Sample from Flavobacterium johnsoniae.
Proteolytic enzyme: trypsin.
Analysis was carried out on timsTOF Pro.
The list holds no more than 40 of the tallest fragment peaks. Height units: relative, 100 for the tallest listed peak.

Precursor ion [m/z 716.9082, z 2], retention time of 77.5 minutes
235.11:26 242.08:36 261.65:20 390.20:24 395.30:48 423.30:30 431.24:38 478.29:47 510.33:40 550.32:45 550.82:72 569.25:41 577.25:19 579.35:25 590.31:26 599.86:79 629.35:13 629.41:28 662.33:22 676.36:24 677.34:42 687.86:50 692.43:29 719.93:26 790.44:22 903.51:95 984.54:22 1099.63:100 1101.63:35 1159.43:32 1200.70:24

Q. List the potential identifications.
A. SFVPVLISSLENK (secure, 99%)

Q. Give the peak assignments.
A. {"y3": 390.20, "y5": 590.31, "y6": 677.34, "y7": 790.44, "y8": 903.51, "y10": 1099.63, "y10(2+)": 550.32, "y11(2+)": 599.86, "b2": 235.11, "int PVLI": 423.30, "int PVLIS": 510.33}

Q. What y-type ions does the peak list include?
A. y3, y5, y6, y7, y8, y10 and y11.

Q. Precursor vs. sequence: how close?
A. The expected m/z is 716.9059, making the error +3.1 ppm.

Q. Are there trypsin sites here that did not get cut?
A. No missed cleavages.